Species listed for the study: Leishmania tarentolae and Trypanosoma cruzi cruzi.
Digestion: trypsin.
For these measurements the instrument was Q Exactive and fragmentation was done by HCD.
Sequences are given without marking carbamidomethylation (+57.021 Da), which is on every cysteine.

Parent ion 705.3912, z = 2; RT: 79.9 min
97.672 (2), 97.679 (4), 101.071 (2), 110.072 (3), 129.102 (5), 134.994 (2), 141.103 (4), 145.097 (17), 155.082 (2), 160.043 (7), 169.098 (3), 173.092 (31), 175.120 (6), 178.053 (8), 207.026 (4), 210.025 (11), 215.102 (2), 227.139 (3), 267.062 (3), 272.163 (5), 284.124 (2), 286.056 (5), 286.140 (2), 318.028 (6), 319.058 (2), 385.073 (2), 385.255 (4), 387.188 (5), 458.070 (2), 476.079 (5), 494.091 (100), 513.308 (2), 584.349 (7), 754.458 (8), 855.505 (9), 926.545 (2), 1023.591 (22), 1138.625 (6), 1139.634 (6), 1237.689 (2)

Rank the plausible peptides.
  TAVDPATGIAQPIR (0.99)

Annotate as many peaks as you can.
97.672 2 n/a
97.679 4 n/a
101.071 2 immonium Q
110.072 3 n/a
129.102 5 n/a
134.994 2 n/a
141.103 4 n/a
145.097 17 a2
155.082 2 b2-18
160.043 7 n/a
169.098 3 n/a
173.092 31 b2
175.120 6 y1
178.053 8 n/a
207.026 4 n/a
210.025 11 n/a
215.102 2 n/a
227.139 3 n/a
267.062 3 n/a
272.163 5 b3
284.124 2 internal-DPA
286.056 5 n/a
286.140 2 internal-AVD
318.028 6 n/a
319.058 2 n/a
385.073 2 n/a
385.255 4 y3
387.188 5 b4
458.070 2 n/a
476.079 5 n/a
494.091 100 n/a
513.308 2 y4
584.349 7 y5
754.458 8 y7
855.505 9 y8
926.545 2 y9
1023.591 22 y10
1138.625 6 y11
1139.634 6 y11+i
1237.689 2 y12

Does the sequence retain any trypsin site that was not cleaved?
No site was missed.

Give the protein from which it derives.
Major vault protein (LtaPh_3618500, A0A640KVT9, Leishmania tarentolae), residues 65 to 78.

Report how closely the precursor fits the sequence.
That is an error of +0.3 ppm, since the calculated m/z is 705.3910.